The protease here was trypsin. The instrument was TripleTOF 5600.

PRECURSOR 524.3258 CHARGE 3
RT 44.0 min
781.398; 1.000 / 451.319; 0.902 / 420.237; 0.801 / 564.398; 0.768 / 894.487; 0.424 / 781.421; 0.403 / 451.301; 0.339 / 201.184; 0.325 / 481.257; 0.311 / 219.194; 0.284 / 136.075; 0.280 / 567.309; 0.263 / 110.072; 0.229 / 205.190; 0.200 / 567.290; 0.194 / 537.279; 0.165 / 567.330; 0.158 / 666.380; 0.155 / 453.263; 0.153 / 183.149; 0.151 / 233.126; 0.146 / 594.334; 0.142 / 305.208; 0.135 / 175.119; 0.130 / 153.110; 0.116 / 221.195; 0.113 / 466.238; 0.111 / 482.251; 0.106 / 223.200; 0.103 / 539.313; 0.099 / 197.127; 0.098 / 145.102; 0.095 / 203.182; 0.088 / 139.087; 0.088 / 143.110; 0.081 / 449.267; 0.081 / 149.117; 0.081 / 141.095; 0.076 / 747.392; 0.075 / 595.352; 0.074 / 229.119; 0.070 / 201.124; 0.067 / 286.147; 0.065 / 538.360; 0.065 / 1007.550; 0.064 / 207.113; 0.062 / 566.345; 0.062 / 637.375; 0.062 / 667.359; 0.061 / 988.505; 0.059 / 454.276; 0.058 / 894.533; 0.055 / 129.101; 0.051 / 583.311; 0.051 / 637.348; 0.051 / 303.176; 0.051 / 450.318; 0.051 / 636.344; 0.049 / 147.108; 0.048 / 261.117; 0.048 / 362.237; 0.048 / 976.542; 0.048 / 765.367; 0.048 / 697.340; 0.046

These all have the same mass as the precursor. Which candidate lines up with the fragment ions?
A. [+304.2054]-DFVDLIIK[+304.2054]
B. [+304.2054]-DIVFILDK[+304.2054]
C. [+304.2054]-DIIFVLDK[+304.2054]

The answer is [+304.2054]-DFVDLIIK[+304.2054], option A.

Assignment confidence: 99%
Annotated peaks: 201.124 -> int(DL-CO) | 229.119 -> int(DL) | 420.237 -> b1 | 451.319 -> y1 | 539.313 -> a2 | 564.398 -> y2 | 567.309 -> b2 | 666.380 -> b3 | 781.398 -> b4 | 894.487 -> b5